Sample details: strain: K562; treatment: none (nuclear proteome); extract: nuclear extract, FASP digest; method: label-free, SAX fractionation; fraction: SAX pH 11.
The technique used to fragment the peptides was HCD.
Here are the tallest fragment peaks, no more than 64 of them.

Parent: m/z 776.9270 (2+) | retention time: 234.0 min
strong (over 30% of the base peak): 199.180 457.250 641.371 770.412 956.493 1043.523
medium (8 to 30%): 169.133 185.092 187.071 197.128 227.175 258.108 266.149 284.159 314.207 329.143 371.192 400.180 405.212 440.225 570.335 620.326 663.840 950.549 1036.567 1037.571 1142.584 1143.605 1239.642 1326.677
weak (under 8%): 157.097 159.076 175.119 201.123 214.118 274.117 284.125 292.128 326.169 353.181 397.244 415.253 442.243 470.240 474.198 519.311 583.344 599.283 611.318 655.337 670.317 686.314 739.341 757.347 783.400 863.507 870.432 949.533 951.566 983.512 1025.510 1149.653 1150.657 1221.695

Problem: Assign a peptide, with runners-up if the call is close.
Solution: LISPVSWEAIPNAR [secure, 99%]

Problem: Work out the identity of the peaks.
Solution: SP-CO internal = 157.097 | PV-CO internal = 169.133 | y1 = 175.119 | SP internal = 185.092 | PV internal = 197.128 | a2 = 199.180 | IS internal = 201.123 | b2 = 227.175 | SPV-H2O internal = 266.149 | SW internal = 274.117 | SPV internal = 284.159 | b3 = 314.207 | SPVS internal = 371.192 | ISPV internal = 397.244 | y4-NH3 = 440.225 | y4 = 457.250 | y8-NH3 2+ = 470.240 | SWEA internal = 474.198 | y5 = 570.335 | PVSWE internal = 599.283 | y11-H2O 2+ = 611.318 | y11 2+ = 620.326 | y6 = 641.371 | y12 2+ = 663.840 | PVSWEA internal = 670.317 | y7 = 770.412 | y8 = 956.493 | b9 = 983.512 | y9-H2O = 1025.510 | y9 = 1043.523 | y10 = 1142.584 | y11 = 1239.642 | y12 = 1326.677